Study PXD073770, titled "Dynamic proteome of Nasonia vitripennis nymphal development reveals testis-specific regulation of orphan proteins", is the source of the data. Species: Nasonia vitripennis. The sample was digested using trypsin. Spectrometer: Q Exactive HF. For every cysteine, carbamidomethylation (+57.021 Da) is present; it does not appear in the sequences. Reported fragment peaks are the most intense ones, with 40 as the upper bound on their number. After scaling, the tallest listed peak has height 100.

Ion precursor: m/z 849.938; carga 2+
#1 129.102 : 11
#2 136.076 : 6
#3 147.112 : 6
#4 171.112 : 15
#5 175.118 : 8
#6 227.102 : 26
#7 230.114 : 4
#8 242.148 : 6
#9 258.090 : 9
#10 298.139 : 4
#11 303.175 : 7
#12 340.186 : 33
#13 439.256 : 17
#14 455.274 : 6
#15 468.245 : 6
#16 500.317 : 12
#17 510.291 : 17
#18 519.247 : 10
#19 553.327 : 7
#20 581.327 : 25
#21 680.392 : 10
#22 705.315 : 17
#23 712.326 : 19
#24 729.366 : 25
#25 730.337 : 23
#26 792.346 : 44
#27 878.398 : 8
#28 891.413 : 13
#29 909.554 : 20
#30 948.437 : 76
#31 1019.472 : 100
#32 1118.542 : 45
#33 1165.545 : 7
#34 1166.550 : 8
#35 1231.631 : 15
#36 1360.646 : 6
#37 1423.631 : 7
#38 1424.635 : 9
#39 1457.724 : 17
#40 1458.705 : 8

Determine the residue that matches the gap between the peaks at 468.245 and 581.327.
The residue mass of leucine or isoleucine (L/I) is 113.084, which matches the gap of 113.082.

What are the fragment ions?
171.112	b2
175.118	y1
227.102	internal PE
242.148	b3
298.139	internal APE
303.175	y2
340.186	internal PEL
439.256	internal PELV
468.245	b5
510.291	internal PELVA
519.247	y4
581.327	b6
680.392	b7
705.315	y6
729.366	y14++
792.346	y7
891.413	y8
948.437	y9
1019.472	y10
1118.542	y11
1231.631	y12
1457.724	y14

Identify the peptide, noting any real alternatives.
VAAPELVAGVSGESEQR (prob. 0.99)

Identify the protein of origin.
AAA+ ATPase domain-containing protein (A0A7M7QEI5), residues 341 to 357; the same sequence is also encoded elsewhere (other genes: 4).

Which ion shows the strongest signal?
Peak m/z 1019.472 -> y10: the last 10 residues (AGVSGESEQR), charge 1+.